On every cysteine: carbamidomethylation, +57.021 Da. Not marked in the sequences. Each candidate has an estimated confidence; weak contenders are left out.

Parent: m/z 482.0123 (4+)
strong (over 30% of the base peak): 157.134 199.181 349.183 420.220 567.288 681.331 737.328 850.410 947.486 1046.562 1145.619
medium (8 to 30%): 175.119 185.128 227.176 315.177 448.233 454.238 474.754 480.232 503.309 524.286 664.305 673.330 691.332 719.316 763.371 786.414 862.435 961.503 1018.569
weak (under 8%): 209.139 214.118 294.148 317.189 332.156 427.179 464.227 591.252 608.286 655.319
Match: AIAKHPDVDVVVNFASSR (firm, 99%)
Chemical formula: C85H137N25O26
Theoretical neutral mass: 1924.0167 Da
Error: +1.8 ppm
Share of listed intensity explained: 62%
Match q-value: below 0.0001
Protein match: ATP citrate synthase (acl1, A0A8S8ZNB4)
Protein positions: 119-136
Protein's organism: Sordaria macrospora
Neutral mass: 1924.020 Da
Order not fixed by the main ion series: A1-I2, A3-D9
What each peak is: 157.134 -> a2, 175.119 -> y1, 185.128 -> b2, 214.118 -> int. VN, 332.156 -> y3-NH3, 349.183 -> y3, 420.220 -> y4, 427.179 -> int. PDVD, 503.309 -> b5-H2O, 567.288 -> y5, 664.305 -> y6-NH3, 681.331 -> y6, 763.371 -> y7-NH3, 862.435 -> y8-NH3, 947.486 -> b9, 961.503 -> y9-NH3, 1018.569 -> a10, 1046.562 -> b10

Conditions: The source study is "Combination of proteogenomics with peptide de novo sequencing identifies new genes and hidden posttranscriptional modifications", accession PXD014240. organism=Sordaria macrospora. Sample conditions: strain: R19027 (wild type); genotype: wild type; genome: PRJNA391581; material: mycelium; time: 7 days; medium: BMM liquid medium; method: trypsin digestion, pH 8. Enzyme used for proteolysis: trypsin.